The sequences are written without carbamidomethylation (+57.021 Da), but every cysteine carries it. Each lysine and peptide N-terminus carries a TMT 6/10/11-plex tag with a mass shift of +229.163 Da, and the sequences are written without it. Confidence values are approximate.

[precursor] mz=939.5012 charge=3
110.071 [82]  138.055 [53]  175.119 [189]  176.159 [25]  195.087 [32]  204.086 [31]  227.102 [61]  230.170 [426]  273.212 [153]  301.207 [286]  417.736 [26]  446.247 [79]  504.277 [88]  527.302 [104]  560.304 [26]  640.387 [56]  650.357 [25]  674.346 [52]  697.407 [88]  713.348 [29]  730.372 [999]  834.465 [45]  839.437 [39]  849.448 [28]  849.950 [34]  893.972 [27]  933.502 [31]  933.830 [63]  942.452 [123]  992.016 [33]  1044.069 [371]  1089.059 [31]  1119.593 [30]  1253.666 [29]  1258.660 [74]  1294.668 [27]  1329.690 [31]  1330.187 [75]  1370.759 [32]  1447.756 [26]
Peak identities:
730.37 → y6
230.17 → intact tag
1044.07 → b17^2
301.21 → b1
175.12 → y1
273.21 → a1
942.45 → y8
527.30 → b3
697.41 → b5
504.28 → y4
110.07 → immonium H
446.25 → b7^2
1258.66 → y22^2
933.83 → p-NH3^3
227.10 → internal PE
640.39 → b4
674.35 → b12^2
834.47 → b6
839.44 → y22^3
849.95 → y14^2 isotope
992.02 → y17^2
195.09 → internal GH
933.50 → p-H2O^3
1089.06 → y19^2
1119.59 → b9
713.35 → y6-NH3
849.45 → y14^2
560.30 → b9^2
417.74 → b6^2
650.36 → y9^2
Putative peptide: APELGHGVEGGNVAKPDPEVTER
Conf.: confident
Monoisotopic mass: 2815.4870 Da | Precursor error: -1.9 ppm | Matched intensity: 91% | Protein: Hemopexin (HPX, Q3SZV7) | Protein's organism: Bos taurus | Measured neutral mass: 2815.482 Da

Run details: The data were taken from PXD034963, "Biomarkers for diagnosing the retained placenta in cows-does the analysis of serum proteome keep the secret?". Species of origin: Bos taurus. Sample conditions: material: serum; time: 12-24 h after calving; mixed groups: retained placenta and physiologic puerperium samples plus pooled internal standard. The protease used was trypsin. Acquisition was done on Q Exactive.